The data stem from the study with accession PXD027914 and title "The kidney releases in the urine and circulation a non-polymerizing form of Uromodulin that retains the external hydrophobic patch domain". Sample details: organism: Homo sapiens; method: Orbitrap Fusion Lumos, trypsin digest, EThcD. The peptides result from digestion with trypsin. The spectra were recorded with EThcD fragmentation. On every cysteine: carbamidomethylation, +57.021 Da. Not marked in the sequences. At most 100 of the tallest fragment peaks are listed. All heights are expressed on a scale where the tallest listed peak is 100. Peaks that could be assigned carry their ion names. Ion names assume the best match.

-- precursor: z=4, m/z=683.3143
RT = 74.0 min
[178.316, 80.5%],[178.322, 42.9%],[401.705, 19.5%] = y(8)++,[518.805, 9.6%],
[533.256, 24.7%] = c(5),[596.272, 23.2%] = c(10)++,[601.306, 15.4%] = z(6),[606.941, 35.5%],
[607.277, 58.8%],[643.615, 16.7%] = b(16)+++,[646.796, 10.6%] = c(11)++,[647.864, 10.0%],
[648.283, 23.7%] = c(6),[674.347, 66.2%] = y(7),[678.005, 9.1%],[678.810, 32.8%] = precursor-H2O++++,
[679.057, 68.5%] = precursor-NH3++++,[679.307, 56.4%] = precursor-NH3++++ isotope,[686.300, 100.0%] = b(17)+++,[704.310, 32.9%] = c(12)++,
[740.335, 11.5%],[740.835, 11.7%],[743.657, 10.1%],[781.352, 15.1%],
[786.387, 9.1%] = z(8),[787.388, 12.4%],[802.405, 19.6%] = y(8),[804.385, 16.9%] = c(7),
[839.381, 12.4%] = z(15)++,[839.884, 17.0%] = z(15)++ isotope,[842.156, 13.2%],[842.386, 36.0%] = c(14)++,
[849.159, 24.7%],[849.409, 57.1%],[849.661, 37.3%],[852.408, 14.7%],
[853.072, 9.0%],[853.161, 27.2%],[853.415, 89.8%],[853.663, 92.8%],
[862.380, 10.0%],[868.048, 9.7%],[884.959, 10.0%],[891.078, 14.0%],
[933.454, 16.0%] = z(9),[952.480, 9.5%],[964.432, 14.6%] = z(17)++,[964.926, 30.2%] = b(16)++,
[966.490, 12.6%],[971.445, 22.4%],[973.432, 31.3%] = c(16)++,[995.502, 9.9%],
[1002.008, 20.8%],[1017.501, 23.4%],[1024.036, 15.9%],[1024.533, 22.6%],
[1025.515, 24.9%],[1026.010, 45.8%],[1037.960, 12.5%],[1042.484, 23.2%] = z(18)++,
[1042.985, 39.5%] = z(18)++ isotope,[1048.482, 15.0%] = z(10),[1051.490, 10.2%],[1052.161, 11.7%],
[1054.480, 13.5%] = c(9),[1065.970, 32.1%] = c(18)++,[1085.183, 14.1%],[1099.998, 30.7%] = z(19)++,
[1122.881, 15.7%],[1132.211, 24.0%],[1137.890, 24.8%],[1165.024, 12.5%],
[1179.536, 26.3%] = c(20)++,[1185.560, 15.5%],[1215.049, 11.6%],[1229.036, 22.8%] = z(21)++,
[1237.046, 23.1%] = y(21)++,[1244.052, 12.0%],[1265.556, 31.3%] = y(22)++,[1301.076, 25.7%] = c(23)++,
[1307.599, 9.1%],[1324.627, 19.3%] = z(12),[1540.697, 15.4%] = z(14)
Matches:
- ISGEEDRYSHTDLYDFQGNIDGAK	very high
Modifications: none
Elemental formula: C117H172N32O44
Precursor neutral mass: 2729.228 Da